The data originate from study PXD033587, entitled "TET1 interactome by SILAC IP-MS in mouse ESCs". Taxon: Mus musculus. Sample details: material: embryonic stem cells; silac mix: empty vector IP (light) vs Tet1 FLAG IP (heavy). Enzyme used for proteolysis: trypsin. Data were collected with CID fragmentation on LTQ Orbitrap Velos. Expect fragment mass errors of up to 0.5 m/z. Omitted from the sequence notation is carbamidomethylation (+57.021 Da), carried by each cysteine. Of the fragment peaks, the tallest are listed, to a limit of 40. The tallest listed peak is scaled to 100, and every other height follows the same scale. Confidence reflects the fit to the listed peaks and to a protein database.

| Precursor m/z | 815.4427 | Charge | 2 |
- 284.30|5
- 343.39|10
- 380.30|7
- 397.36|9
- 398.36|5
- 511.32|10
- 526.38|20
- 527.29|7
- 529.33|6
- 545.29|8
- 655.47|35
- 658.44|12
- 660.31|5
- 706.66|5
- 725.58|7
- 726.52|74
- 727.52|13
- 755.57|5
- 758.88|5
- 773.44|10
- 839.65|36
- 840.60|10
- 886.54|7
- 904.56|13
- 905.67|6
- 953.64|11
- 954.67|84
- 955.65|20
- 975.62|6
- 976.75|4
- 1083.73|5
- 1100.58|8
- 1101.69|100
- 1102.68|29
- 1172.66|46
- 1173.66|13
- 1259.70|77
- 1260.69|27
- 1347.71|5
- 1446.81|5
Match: LSGLSAFDIAEELVR[Label:13C(6)15N(4)]
How sure: confident, 99%
Other candidates: -
Modifications: a heavy SILAC label on R15 | Precursor error: +3.6 ppm | Explained intensity: 92% | Cleavages seen: 11 of 14 | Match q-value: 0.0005
Peak labels:
1101.69: y_9
954.67: y_8
1259.70: y_11
726.52: y_6
1172.66: y_10
839.65: y_7
655.47: y_5
1102.68: y_9 13C
1260.69: y_11 13C
955.65: y_8 13C
526.38: y_4
727.52: y_6 13C
1173.66: y_10 13C
904.56: b_9
658.44: b_7-H2O
773.44: b_8-H2O
343.39: a_4
511.32: b_6-H2O
840.60: y_7 13C
397.36: y_3
886.54: b_9-H2O
380.30: y_3-NH3
527.29: y_4 13C
905.67: b_9 13C
975.62: b_10
529.33: b_6
706.66: y_13-H2O²⁺
284.30: y_2
758.88: y_14²⁺
1083.73: y_9-H2O
976.75: b_10 13C